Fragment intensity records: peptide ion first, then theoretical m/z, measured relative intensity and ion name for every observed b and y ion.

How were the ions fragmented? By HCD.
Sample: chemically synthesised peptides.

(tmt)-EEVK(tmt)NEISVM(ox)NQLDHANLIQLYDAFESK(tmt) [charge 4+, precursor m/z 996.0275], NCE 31
359.21: 42 "b1"
376.28: 278 "y1"
463.31: 597 "y2"
472.79: 28 "b4++"
488.26: 28 "b2"
529.82: 28 "b5++"
544.78: 14 "y7++"
587.32: 28 "b3"
592.35: 541 "y3"
594.34: 153 "b6++"
650.88: 194 "b7++"
665.35: 42 "y9++"
694.40: 42 "b8++"
739.42: 597 "y4"
743.93: 111 "b9++"
747.72: 208 "b15+++"
771.40: 236 "b16+++"
809.42: 666 "b17+++"
810.46: 624 "y5"
847.11: 874 "b18+++"
874.47: 69 "b11++"
884.81: 624 "b19+++"
925.48: 763 "y6"
927.49: 999 "b20+++"
938.50: 111 "b12++"
939.50: 208 "y14++"
965.19: 402 "b21+++"
995.04: 69 "b13++"
1019.54: 83 "b22+++"
1052.55: 375 "b14++"
1053.56: 125 "y16++"
1057.88: 430 "b23+++"
1081.56: 236 "b24+++"
1088.55: 805 "y7"
1121.08: 55 "b15++"
1130.59: 69 "b25+++"
1156.60: 55 "b16++"
1173.60: 125 "b26+++"
1174.61: 139 "y18++"
1201.63: 402 "y8"
1213.62: 55 "b17++"
1270.16: 69 "b18++"
1300.75: 28 "b7"
1326.71: 153 "b19++"
1329.69: 472 "y9"
1390.74: 83 "b20++"
1442.77: 222 "y10"
1447.28: 42 "b21++"
1555.86: 42 "y11"
1669.90: 55 "y12"
1740.94: 28 "y13"

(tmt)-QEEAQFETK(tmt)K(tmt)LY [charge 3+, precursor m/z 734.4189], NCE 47
120.08: 170 "imm F"
358.23: 659 "b1"
487.27: 759 "b2"
555.87: 40 "y5++"
616.31: 999 "b3"
652.42: 190 "y3"
687.35: 490 "b4"
815.41: 549 "b5"
962.48: 180 "b6"
1091.52: 150 "b7"
1192.57: 60 "b8"

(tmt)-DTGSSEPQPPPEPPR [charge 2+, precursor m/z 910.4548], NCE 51
175.12: 999 "y1"
272.17: 280 "y2"
345.20: 769 "b1"
369.22: 769 "y3"
446.24: 220 "b2"
459.25: 40 "y8++"
503.27: 340 "b3"
572.29: 150 "y10++"
590.30: 410 "b4"
595.32: 80 "y5"
659.33: 210 "y12++"
677.33: 380 "b5"
692.37: 110 "y6"
789.43: 140 "y7"
806.37: 410 "b6"
903.43: 50 "b7"
1031.48: 50 "b8"

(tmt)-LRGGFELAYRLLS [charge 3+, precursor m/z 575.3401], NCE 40
106.05: 81 "y1"
219.13: 105 "y2"
250.18: 93 "b2++"
307.20: 70 "b4++"
343.25: 105 "b1"
380.74: 93 "b5++"
445.26: 767 "b6++"
488.32: 93 "y4"
501.80: 407 "b7++"
537.32: 999 "b8++"
618.85: 302 "b9++"
651.38: 302 "y5"
722.42: 558 "y6"
835.50: 418 "y7"
889.51: 151 "b6"
964.55: 116 "y8"
1002.59: 58 "b7"
1073.63: 128 "b8"
1225.66: 81 "y11"

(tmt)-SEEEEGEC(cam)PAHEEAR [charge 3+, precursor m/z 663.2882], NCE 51
175.12: 539 "y1"
246.16: 619 "y2"
317.20: 350 "b1"
321.15: 180 "y5++"
356.67: 10 "y6++"
375.20: 230 "y3"
405.20: 10 "y7++"
446.24: 749 "b2"
504.24: 350 "y4"
575.29: 999 "b3"
641.30: 230 "y5"
704.33: 819 "b4"
712.34: 160 "y6"
809.39: 250 "y7"
833.37: 360 "b5"
890.39: 320 "b6"
969.42: 20 "y8"
1019.44: 90 "b7"
1179.47: 10 "b8"